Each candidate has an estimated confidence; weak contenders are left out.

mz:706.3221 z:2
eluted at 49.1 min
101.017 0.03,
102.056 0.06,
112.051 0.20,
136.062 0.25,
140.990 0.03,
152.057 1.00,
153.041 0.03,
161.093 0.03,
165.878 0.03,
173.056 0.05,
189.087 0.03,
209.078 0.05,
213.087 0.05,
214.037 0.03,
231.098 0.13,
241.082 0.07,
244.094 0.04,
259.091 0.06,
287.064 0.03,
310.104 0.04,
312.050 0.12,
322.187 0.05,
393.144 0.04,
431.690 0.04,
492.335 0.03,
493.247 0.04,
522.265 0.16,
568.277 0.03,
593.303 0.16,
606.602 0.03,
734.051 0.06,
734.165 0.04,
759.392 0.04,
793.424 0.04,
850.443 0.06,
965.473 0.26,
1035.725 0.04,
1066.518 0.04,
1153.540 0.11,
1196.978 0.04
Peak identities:
322.187,y2
522.265,y4
593.303,y5
793.424,y7
850.443,y8
965.473,y9
1066.518,y10
1153.540,y11
259.091,b2
568.277,y11-H2O++
241.082,b2-H2O
102.056,a1
231.098,a2
First choice: EESTN(+0.98)GSLAAEFR
Probability correct: 99%
Other candidates: n/a
Mods: deamidation on N5
Formula: C58H90N16O25
Calculated mass: 1410.6263 Da
Cleavages seen: 8 of 12
Source protein: Signal transducer and activator of transcription 1-alpha/beta (STAT1, P42224)
Position in protein: 393-405
Protein's organism: Homo sapiens
Precursor neutral mass: 1410.630 Da

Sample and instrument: Species of origin: Homo sapiens. Experimental condition: strain: HCA2-hTert; material: primary fibroblasts; genotype: wild type; treatment: heavy SILAC labeling (13C6 Arg, 13C6 Lys); time: 4 days of labeling; medium: SILAC MEM with 15% dialyzed FBS; setting: confluent quiescent culture; fraction: 1. MS2 fragmentation method: HCD.